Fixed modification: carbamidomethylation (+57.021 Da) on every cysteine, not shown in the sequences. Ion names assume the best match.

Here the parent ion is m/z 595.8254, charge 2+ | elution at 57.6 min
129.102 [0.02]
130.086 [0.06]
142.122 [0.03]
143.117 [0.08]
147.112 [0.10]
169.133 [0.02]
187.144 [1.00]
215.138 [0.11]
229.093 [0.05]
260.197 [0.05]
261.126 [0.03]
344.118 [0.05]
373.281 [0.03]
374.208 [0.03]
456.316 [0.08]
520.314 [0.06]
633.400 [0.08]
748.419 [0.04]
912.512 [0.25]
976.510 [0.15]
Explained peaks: 187.144: a2 | 912.512: y8-CH4SO | 976.510: y8 | 215.138: b2 | 147.112: y1 | 633.400: y5 | 456.316: y4-CH4SO | 520.314: y4 | 130.086: y1-NH3 | 344.118: internal NND | 260.197: y2 | 229.093: internal NN | 748.419: y6 | 373.281: y3 | 374.208: internal IM(ox)L | 261.126: internal IM(ox) | 129.102: y1-H2O
Peptide matches:
#1 TLNNDIM(ox)LIK [0.90]
#2 TLNNDIM(ox)LLK [0.10]
The I/L forms fit the peaks equally well.
Formula: C51H91N13O17S
Mass error: -1.2 ppm
Matched intensity: 95%
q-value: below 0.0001
Neutral mass: 1189.636 Da

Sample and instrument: The sample is from Mus musculus. Experimental condition: material: neural stem cell line from fetal forebrain. The proteins had been digested by trypsin. The mass spectrometer was Q Exactive.